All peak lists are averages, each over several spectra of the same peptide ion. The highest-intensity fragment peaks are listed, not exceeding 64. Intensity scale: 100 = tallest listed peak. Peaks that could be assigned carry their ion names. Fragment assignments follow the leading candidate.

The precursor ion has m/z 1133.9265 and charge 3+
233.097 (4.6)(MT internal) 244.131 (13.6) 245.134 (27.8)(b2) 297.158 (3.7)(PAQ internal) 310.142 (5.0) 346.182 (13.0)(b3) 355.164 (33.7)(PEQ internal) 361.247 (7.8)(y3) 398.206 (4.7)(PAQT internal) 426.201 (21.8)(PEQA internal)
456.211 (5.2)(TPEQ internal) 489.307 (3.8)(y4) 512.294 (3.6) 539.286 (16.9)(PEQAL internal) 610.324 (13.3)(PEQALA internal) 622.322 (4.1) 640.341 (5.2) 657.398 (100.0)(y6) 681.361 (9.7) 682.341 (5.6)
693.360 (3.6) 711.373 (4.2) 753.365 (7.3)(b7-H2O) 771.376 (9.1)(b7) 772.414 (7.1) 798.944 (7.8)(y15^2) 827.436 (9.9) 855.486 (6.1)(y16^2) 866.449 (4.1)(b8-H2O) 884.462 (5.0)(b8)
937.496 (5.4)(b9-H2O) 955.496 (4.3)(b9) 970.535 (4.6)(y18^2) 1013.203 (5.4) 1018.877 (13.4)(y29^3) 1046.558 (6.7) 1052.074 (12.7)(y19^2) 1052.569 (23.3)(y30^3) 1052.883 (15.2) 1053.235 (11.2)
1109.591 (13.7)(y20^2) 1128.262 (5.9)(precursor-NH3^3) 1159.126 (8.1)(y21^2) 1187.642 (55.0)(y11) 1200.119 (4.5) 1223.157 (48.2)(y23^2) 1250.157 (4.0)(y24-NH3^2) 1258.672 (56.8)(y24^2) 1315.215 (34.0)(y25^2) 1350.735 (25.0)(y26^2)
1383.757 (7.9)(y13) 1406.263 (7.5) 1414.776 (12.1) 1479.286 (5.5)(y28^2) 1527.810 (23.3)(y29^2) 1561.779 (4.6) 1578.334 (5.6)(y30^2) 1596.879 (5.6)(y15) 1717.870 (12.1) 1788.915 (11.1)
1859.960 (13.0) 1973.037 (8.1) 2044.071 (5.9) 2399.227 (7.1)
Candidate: IMTPEQALAAGVDYMVIGRPVTQSVDPAQTLK [99%]
Modified residues: none
Monoisotopic mass: 3398.7578 Da
Cleavages seen: 18 of 31
Order not shown by the fragments: I1-M2, E5-Q6, A10-G11, M15-V16, G18-R19, P20-V21, T22-D26, P27-A28, T30-K32

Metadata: Sampled organism(s): Escherichia coli. Fragmented by HCD.